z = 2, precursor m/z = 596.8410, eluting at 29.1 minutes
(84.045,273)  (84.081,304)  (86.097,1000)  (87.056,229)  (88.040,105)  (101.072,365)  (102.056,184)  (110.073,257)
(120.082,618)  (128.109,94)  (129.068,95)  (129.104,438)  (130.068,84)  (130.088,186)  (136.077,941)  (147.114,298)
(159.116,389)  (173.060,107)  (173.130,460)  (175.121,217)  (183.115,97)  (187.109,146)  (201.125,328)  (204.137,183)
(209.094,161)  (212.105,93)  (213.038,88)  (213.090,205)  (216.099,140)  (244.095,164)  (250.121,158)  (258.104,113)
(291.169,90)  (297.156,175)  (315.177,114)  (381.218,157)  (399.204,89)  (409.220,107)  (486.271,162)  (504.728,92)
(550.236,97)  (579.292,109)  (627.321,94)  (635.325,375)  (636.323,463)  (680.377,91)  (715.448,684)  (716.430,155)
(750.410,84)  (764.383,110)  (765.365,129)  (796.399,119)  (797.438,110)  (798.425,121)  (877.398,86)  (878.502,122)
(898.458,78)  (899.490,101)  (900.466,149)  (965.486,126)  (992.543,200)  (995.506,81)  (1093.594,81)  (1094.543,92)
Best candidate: VTNYPLTISGK
How sure: 99%
Modified residues: none
Molecular formula: C54H89N13O17
Theoretical neutral mass: 1191.6499 Da
Mass error: +14.7 ppm
Explained intensity: 45%
Cleavages seen: 7 of 10
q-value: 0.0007
Taxon: Homo sapiens
Observed mass: 1191.667 Da
Peak labels:
(84.045,273)[?]  (84.081,304)[imm K-NH3]  (86.097,1000)[imm L/I]  (87.056,229)[imm N]  (88.040,105)[?]  (101.072,365)[?]  (102.056,184)[?]  (110.073,257)[?]
(120.082,618)[?]  (128.109,94)[?]  (129.068,95)[?]  (129.104,438)[y1-H2O]  (130.068,84)[?]  (130.088,186)[y1-NH3]  (136.077,941)[imm Y]  (147.114,298)[y1]
(159.116,389)[?]  (173.060,107)[?]  (173.130,460)[a2]  (175.121,217)[?]  (183.115,97)[b2-H2O]  (187.109,146)[y2-NH3]  (201.125,328)[b2]  (204.137,183)[y2]
(209.094,161)[?]  (212.105,93)[?]  (213.038,88)[?]  (213.090,205)[?]  (216.099,140)[?]  (244.095,164)[?]  (250.121,158)[?]  (258.104,113)[?]
(291.169,90)[y3]  (297.156,175)[b3-H2O]  (315.177,114)[?]  (381.218,157)[?]  (399.204,89)[?]  (409.220,107)[?]  (486.271,162)[?]  (504.728,92)[?]
(550.236,97)[?]  (579.292,109)[?]  (627.321,94)[?]  (635.325,375)[?]  (636.323,463)[?]  (680.377,91)[?]  (715.448,684)[y7]  (716.430,155)[?]
(750.410,84)[?]  (764.383,110)[?]  (765.365,129)[?]  (796.399,119)[?]  (797.438,110)[?]  (798.425,121)[?]  (877.398,86)[?]  (878.502,122)[y8]
(898.458,78)[?]  (899.490,101)[?]  (900.466,149)[?]  (965.486,126)[?]  (992.543,200)[y9]  (995.506,81)[?]  (1093.594,81)[y10]  (1094.543,92)[?]

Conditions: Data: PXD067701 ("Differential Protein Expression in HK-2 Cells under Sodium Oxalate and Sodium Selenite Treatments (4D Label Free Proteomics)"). The sample was taken from Homo sapiens. Sample conditions: strain: HK-2; material: cells. Digest: trypsin. Fragmentation by HCD; spectra measured on Q Exactive.